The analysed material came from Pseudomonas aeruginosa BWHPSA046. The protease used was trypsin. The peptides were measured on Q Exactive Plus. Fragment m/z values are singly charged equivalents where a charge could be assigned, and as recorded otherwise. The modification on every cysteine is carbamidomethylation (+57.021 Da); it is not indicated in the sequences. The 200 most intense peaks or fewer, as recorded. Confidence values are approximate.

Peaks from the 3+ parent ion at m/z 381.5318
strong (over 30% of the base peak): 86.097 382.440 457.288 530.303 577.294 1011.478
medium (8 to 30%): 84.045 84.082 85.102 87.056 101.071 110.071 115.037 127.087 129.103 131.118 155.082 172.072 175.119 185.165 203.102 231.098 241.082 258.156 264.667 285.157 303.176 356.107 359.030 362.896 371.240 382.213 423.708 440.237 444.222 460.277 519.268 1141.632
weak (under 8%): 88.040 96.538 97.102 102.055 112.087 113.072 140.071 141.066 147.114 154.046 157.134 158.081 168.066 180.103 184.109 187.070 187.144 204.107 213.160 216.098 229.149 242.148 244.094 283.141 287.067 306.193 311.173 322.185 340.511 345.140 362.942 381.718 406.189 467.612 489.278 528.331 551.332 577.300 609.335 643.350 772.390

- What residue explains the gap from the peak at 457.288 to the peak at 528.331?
  Gap 71.043: alanine (A), residue mass 71.037.

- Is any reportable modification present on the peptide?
  No, none.

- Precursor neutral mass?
  1141.574 Da, i.e. (m/z − 1.00728) × 3.

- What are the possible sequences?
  {"IQEEDAPGRK": "99%"}

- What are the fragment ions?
  84.045 (Imm-E-H2O) | 84.082 (Imm-K-NH3) | 86.097 (Imm-L/I) | 88.040 (Imm-D) | 101.071 (Imm-Q) | 102.055 (Imm-E) | 112.087 (Imm-R-NH3) | 129.103 (y1-H2O) | 147.114 (y1) | 229.149 (y4++) | 242.148 (b2) | 264.667 (y5++) | 322.185 (y6++) | 457.288 (y4) | 528.331 (y5) | 643.350 (y6) | 772.390 (y7) | 1011.478 (y9-H2O)

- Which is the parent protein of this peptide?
  Kynureninase (kynU, A0A0C7CWF7), residues 111 to 120.

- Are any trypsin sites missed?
  Missed cleavage count: 1; located after R9.

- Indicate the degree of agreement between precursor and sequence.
  Expected m/z 381.5315; deviation +0.7 ppm.